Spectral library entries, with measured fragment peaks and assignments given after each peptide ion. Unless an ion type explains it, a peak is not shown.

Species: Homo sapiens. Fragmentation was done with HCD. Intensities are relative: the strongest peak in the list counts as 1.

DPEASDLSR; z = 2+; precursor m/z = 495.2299
* x=158.093 y=0.03 "y1-NH3"
* x=173.092 y=0.02 "internal-EA-CO"
* x=175.119 y=0.12 "y1"
* x=183.076 y=0.02 "internal-EA-H2O"
* x=185.092 y=0.43 "a2"
* x=195.076 y=0.14 "b2-H2O"
* x=199.108 y=0.09 "internal-PE-CO"
* x=201.087 y=0.03 "internal-EA"
* x=213.087 y=0.31 "b2"
* x=227.102 y=0.13 "internal-PE"
* x=245.125 y=0.04 "y2-NH3"
* x=262.151 y=0.11 "y2"
* x=298.140 y=0.04 "internal-PEA"
* x=314.135 y=0.03 "a3"
* x=324.119 y=0.10 "b3-H2O"
* x=342.130 y=0.38 "b3"
* x=358.206 y=0.02 "y3-NH3"
* x=375.235 y=0.38 "y3"
* x=395.155 y=0.03 "b4-H2O"
* x=413.167 y=0.10 "b4"
* x=428.713 y=0.06 "y8-H2O 2+"
* x=437.717 y=0.28 "y8 2+"
* x=473.237 y=0.02 "y4-NH3"
* x=486.224 y=0.02 "precursor-H2O 2+"
* x=490.263 y=0.20 "y4"
* x=500.195 y=0.02 "b5"
* x=559.285 y=0.03 "y5-H2O"
* x=577.294 y=0.72 "y5"
* x=630.320 y=0.05 "y6-H2O"
* x=648.331 y=1.00 "y6"
* x=759.363 y=0.22 "y7-H2O"
* x=777.373 y=0.62 "y7"
* x=874.428 y=0.02 "y8"
Reliability: secure, 99%

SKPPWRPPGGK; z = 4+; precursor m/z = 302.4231
* x=129.102 y=1.00 "y1-H2O"
* x=130.086 y=0.16 "y1-NH3"
* x=147.113 y=0.12 "y1"
* x=159.091 y=0.37 "immonium W"
* x=186.122 y=0.04 "y2-H2O"
* x=195.113 y=0.03 "internal-PP"
* x=198.123 y=0.11 "b2-H2O"
* x=204.134 y=0.05 "y2"
* x=216.134 y=0.33 "b2"
* x=261.155 y=0.17 "y3"
* x=295.176 y=0.12 "b3-H2O"
* x=296.159 y=0.13 "b3-NH3"
* x=306.184 y=0.38 "y6 2+"
* x=313.186 y=0.13 "b3"
* x=331.185 y=0.05 "y9 3+"
* x=340.199 y=0.03 "y4-H2O"
* x=343.186 y=0.18 "internal-WR"
* x=358.208 y=0.15 "y4"
* x=376.713 y=0.06 "b6 2+"
* x=381.190 y=0.03 "internal-PPW"
* x=390.710 y=0.04 "y7-NH3 2+"
* x=393.211 y=0.05 "b4-NH3"
* x=399.225 y=0.29 "y7 2+"
* x=440.239 y=0.09 "internal-PWR"
* x=447.750 y=0.36 "y8 2+"
* x=455.259 y=0.23 "y5"
* x=465.257 y=0.10 "b8-NH3 2+"
* x=496.277 y=0.13 "y9 2+"
* x=611.361 y=0.17 "y6"
* x=797.436 y=0.11 "y7"
* x=894.494 y=0.09 "y8"
Reliability: secure, 99%

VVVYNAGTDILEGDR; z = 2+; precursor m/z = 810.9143
* x=136.076 y=0.19 "immonium Y"
* x=158.092 y=0.04 "y1-NH3"
* x=171.149 y=0.55 "a2"
* x=175.119 y=0.17 "y1"
* x=186.087 y=0.04 "internal-NA"
* x=199.144 y=0.99 "b2"
* x=235.144 y=0.19 "internal-VY-CO"
* x=263.139 y=0.11 "internal-VY"
* x=278.114 y=0.15 "internal-YN"
* x=298.212 y=0.39 "b3"
* x=347.167 y=0.25 "y3"
* x=349.150 y=0.08 "internal-YNA"
* x=362.204 y=0.06 "internal-VVY"
* x=377.183 y=0.13 "internal-VYN"
* x=433.283 y=0.05 "a4"
* x=448.217 y=0.10 "internal-VYNA"
* x=461.274 y=0.04 "b4"
* x=558.292 y=0.06 "b5-NH3"
* x=572.269 y=0.02 "y5-NH3"
* x=575.319 y=0.04 "b5"
* x=589.294 y=0.22 "y5"
* x=629.327 y=0.04 "b6-NH3"
* x=646.353 y=0.06 "b6"
* x=653.305 y=0.02 "y12-H2O 2+"
* x=686.347 y=0.02 "b7-NH3"
* x=702.377 y=0.29 "y6"
* x=711.846 y=0.01 "y13 2+"
* x=817.404 y=0.19 "y7"
* x=918.452 y=0.20 "y8"
* x=957.454 y=0.07 "y9-H2O"
* x=975.473 y=1.00 "y9"
* x=1028.493 y=0.05 "y10-H2O"
* x=1046.510 y=0.61 "y10"
* x=1142.542 y=0.05 "y11-H2O"
* x=1143.531 y=0.11 "y11-NH3"
* x=1160.553 y=0.74 "y11"
* x=1306.599 y=0.10 "y12-NH3"
* x=1323.615 y=0.59 "y12"
* x=1405.649 y=0.04 "y13-NH3"
* x=1422.687 y=0.26 "y13"
Reliability: secure, 99%

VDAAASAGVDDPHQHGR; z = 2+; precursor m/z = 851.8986
* x=110.072 y=0.11 "immonium H"
* x=175.119 y=0.08 "y1"
* x=187.071 y=0.02 "internal-DA"
* x=215.103 y=0.08 "b2"
* x=232.141 y=0.12 "y2"
* x=235.119 y=0.03 "internal-PH"
* x=258.109 y=0.11 "internal-DAA"
* x=286.140 y=0.18 "b3"
* x=329.146 y=0.16 "internal-DAAA"
* x=357.177 y=0.04 "b4"
* x=369.200 y=0.17 "y3"
* x=400.222 y=0.03 "a5"
* x=428.215 y=0.03 "b5"
* x=586.285 y=0.03 "b7"
* x=638.293 y=0.09 "y12 2+"
* x=643.304 y=0.04 "b8"
* x=673.823 y=0.11 "y13 2+"
* x=731.370 y=1.00 "y6"
* x=742.375 y=0.03 "b9"
* x=744.856 y=0.18 "y15 2+"
* x=842.902 y=0.13 "precursor-H2O 2+"
* x=843.378 y=0.12 "precursor-NH3 2+"
* x=846.396 y=0.18 "y7"
* x=961.419 y=0.16 "y8"
* x=972.419 y=0.03 "b11"
* x=1060.507 y=0.08 "y9"
* x=1117.521 y=0.27 "y10"
* x=1188.551 y=0.18 "y11"
* x=1206.551 y=0.03 "b13"
* x=1275.589 y=0.19 "y12"
* x=1346.632 y=0.14 "y13"
Reliability: secure, 99%

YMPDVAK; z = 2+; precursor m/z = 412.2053
* x=129.102 y=0.01 "y1-H2O"
* x=136.076 y=0.15 "immonium Y"
* x=147.113 y=0.02 "y1"
* x=213.088 y=0.04 "internal-PD"
* x=218.150 y=0.03 "y2"
* x=265.153 y=0.11 "y5 2+"
* x=267.117 y=0.59 "a2"
* x=295.112 y=0.12 "b2"
* x=312.156 y=0.06 "internal-PDV"
* x=317.219 y=0.07 "y3"
* x=330.675 y=0.01 "y6 2+"
* x=383.193 y=0.06 "internal-PDVA"
* x=403.692 y=0.02 "precursor-NH3 2+"
* x=432.246 y=0.02 "y4"
* x=511.288 y=0.02 "y5-H2O"
* x=529.299 y=1.00 "y5"
* x=660.340 y=0.06 "y6"
Reliability: secure, 99%